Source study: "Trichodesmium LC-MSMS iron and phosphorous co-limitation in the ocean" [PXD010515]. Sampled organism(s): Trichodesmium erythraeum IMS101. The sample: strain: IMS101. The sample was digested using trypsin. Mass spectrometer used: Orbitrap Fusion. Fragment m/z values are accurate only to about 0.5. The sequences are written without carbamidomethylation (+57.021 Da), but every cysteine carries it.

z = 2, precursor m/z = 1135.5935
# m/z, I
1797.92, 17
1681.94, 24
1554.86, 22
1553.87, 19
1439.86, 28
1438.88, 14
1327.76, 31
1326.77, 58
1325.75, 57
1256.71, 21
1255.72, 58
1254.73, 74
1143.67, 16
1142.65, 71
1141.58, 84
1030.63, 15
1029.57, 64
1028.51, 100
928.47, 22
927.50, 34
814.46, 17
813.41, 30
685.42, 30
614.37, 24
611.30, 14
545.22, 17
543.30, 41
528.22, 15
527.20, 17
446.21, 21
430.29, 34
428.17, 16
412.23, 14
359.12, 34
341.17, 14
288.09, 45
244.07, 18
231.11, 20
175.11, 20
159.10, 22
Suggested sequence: TEGWN[+0.9840]GADLALLTNQAALAAIR
Est. probability: 85%
Next best: none close
Precursor mass error: +1.0 ppm; Bond coverage: 16 of 21; From protein: Vesicle-fusing ATPase (Tery_2337, Q112L7); Observed mass: 2269.172 Da; Residues the ladder does not order: T1-E2, G3-N5, G6-A7, A20-I21
Identified fragments: 159.10 (W immonium) | 175.11 (y1) | 231.11 (b2) | 288.09 (b3 or y2) | 341.17 (y3-H2O) | 359.12 (y3) | 412.23 (y4-H2O) | 430.29 (y4) | 446.21 (a4) | 543.30 (y5) | 614.37 (y6) | 685.42 (y7) | 813.41 (y8) | 814.46 (y8+i) | 927.50 (y9) | 928.47 (y9+i) | 1028.51 (y10) | 1029.57 (y10+i) | 1141.58 (y11) | 1142.65 (y11+i) | 1254.73 (y12) | 1255.72 (y12+i) | 1325.75 (y13) | 1326.77 (y13+i) | 1438.88 (y14) | 1553.87 (y15) | 1554.86 (y15+i) | 1681.94 (y17)